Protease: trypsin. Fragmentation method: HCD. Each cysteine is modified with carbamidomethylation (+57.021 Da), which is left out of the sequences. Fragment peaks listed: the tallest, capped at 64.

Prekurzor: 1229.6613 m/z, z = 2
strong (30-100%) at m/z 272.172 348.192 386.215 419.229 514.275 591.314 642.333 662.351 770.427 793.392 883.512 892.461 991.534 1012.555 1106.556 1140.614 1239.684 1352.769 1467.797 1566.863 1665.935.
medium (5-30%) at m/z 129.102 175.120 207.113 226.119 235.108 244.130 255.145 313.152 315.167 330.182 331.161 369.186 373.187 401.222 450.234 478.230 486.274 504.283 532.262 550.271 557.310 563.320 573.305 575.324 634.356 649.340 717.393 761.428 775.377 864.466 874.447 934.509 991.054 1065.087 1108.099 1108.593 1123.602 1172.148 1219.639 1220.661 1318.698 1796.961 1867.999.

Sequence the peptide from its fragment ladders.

The 2+ precursor at m/z 1229.6613 corresponds to a neutral mass of 2457.308 Da.

We read the y series from the C-terminus, starting from water plus a proton (19.018):
y1 175.120: +156.102 = R
y2 272.172: +97.052 = P
y3 386.215: +114.043 = N
y4 514.275: +128.060 = Q
y5 642.333: +128.058 = Q
y6 770.427: +128.094 = K
y7 883.512: +113.085 = L/I
y8 1012.555: +129.043 = E
y9 1140.614: +128.059 = Q
y10 1239.684: +99.070 = V
y11 1352.769: +113.085 = L/I
y12 1467.797: +115.028 = D
y13 1566.863: +99.066 = V
y14 1665.935: +99.072 = V
y15 1796.961: +131.026 = M
y16 1867.999: +71.038 = A
The gap from the last y ion to the whole peptide (MH+) is 590.32, which corresponds to unidentified residues

b-ion ladder, read starting at the N-terminus, from a single proton (1.007):
b2 244.130: +243.123 = a gap consistent with D + K, or R + S
b3 331.161: +87.031 = S
b4 478.230: +147.069 = F
b5 591.314: +113.084 = L/I
b6 662.351: +71.037 = A
b7 793.392: +131.041 = M
b8 892.461: +99.069 = V
b9 991.534: +99.073 = V
b10 1106.556: +115.022 = D
b11 1219.639: +113.083 = L/I
b12 1318.698: +99.059 = V

Partial sequence: <gap 243.123>SFLAMVVDLVQELKQQNPR. I and L are not distinguished.

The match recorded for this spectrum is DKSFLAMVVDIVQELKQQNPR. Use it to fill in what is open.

The gap of 243.123 is DK, calculated 243.122.
Total: 2457.305 Da calculated, 2457.308 Da from the precursor.

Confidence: near certain, 99%
Explained peaks: 175.120 y1, 207.113 int SF-CO, 226.119 b2-H2O, 235.108 int SF, 244.130 b2, 255.145 y2-NH3, 272.172 y2, 313.152 b3-H2O, 330.182 int SFL-H2O, 331.161 b3, 348.192 int SFL, 369.186 y3-NH3, 386.215 y3, 401.222 int AMVV, 419.229 int SFLA, 450.234 a4, 478.230 b4, 514.275 y4, 563.320 a5, 573.305 b5-H2O, 591.314 b5, 634.356 a6, 642.333 y5, 662.351 b6, 770.427 y6, 775.377 b7-H2O, 793.392 b7, 864.466 a8, 874.447 b8-H2O, 883.512 y7, 892.461 b8, 934.509 y16(2+), 991.054 y17(2+), 991.534 b9, 1012.555 y8, 1106.556 b10, 1108.099 y19(2+), 1108.593 y19(2+)+i, 1140.614 y9, 1172.148 y20(2+), 1219.639 b11, 1220.661 parent-H2O(2+), 1239.684 y10, 1318.698 b12, 1352.769 y11, 1467.797 y12, 1566.863 y13, 1665.935 y14, 1796.961 y15, 1867.999 y16